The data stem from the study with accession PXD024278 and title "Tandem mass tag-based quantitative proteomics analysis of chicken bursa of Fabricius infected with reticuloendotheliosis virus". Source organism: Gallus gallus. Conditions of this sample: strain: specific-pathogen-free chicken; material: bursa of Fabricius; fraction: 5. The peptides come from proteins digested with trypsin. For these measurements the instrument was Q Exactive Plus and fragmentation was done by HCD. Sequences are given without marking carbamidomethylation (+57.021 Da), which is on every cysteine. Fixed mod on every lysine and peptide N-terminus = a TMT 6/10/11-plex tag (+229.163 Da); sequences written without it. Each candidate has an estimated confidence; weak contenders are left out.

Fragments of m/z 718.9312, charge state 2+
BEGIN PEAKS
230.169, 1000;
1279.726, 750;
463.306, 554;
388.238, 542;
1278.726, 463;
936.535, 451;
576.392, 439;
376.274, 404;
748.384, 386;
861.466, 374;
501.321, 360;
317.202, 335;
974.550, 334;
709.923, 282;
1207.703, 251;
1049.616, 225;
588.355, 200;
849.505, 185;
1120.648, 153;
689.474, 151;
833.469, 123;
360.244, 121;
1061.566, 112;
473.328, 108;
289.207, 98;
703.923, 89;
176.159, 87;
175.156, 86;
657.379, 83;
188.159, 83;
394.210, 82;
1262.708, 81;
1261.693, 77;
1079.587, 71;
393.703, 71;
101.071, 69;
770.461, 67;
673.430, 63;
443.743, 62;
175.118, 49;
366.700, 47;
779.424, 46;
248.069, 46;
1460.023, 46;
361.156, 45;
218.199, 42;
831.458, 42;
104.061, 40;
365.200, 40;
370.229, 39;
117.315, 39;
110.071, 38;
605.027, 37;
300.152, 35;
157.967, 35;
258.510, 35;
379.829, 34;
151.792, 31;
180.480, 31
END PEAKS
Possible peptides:
1. SALSCIISK	0.99
Mods: only the fixed ones; Calculated monoisotopic mass: 1435.8474 Da; Precursor error: +0.3 ppm; Bonds covered: 8 of 8; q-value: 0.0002
Fragment ions:
y1: 376.27
y2: 463.31
y3: 576.39
y4: 689.47
y5: 849.51
y6: 936.54
y7: 1049.62
y8: 1120.65
b1: 317.20
b2: 388.24
b3: 501.32
b4: 588.36
b5: 748.38
b6: 861.47
b7: 974.55
b2-H2O: 370.23
a1: 289.21
a2: 360.24
a3: 473.33
a6: 833.47
precursor-H2O++: 709.92
int SC: 248.07
int LSC: 361.16
tag ion: 230.17